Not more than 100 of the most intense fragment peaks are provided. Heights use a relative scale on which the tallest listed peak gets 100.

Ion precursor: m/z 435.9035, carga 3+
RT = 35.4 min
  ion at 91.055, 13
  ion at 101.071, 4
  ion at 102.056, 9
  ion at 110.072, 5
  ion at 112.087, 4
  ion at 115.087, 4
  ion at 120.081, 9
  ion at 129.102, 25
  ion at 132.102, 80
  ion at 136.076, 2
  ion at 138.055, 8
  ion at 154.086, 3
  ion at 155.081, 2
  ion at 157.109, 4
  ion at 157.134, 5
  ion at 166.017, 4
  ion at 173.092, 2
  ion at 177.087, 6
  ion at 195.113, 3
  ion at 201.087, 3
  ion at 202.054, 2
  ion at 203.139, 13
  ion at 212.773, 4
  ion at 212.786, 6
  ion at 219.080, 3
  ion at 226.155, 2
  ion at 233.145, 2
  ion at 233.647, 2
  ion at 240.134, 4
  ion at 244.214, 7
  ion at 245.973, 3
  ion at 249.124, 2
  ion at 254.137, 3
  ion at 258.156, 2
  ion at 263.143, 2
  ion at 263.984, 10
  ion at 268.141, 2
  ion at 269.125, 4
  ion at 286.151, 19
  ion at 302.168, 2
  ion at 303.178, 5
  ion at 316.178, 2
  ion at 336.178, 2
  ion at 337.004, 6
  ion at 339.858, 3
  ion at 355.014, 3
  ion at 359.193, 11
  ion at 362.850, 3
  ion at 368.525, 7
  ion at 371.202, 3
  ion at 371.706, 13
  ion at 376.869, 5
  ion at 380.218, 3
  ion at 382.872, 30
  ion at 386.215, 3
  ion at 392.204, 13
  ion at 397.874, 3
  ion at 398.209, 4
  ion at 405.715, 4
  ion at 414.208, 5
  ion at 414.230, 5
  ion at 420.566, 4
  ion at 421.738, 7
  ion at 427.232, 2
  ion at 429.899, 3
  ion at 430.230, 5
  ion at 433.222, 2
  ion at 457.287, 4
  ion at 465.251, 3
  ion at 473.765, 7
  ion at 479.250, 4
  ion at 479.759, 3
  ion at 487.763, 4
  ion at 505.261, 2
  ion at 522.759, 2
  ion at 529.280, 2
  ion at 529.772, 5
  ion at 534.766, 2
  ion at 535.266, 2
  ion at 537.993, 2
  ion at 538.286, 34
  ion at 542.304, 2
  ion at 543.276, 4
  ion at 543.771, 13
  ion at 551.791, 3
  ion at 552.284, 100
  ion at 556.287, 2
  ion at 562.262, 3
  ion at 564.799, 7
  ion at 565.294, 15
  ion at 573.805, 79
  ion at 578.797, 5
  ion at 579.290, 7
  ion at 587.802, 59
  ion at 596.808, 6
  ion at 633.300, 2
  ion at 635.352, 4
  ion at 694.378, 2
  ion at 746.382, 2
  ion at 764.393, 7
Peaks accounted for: Imm-Q at 101.071, Imm-E at 102.056, Imm-R-NH3 at 112.087, Imm-F at 120.081, y1 at 132.102, int(EA-CO) at 173.092, int(EA) at 201.087, y2 at 203.139, a2 at 258.156, b4-NH3++ at 263.143, b2-H2O at 268.141, b2-NH3 at 269.125, b2 at 286.151, b5++ at 336.178, a3 at 386.215, b6-NH3++ at 405.715, b3 at 414.208, b6++ at 414.230, p-H2O+++ at 429.899, p-NH3+++ at 430.230, int(ERF) at 433.222, y4 at 479.250, b7++ at 487.763, b4 at 542.304, b8-H2O++ at 543.276, b8-NH3++ at 543.771, b8++ at 552.284, int(ERFE) at 562.262, b9-H2O++ at 578.797, b9-NH3++ at 579.290, b9++ at 587.802, y5 at 635.352, y6-H2O at 746.382, y6 at 764.393
Call: REQKERFEAL [firm, 99%]
Formula: C56H92N18O18; Precursor mass error: +3.8 ppm; Backbone bonds with an ion: 8 of 9; Protein match: Calcipressin-3 (RCAN3, Q9UKA8); Measured neutral mass: 1304.689 Da

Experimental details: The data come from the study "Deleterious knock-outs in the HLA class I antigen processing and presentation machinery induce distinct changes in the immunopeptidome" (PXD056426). Material from Homo sapiens was analysed. The peptides under study were measured in the absence of a protease digestion step. Note that the data were acquired on Q Exactive HF with HCD fragmentation.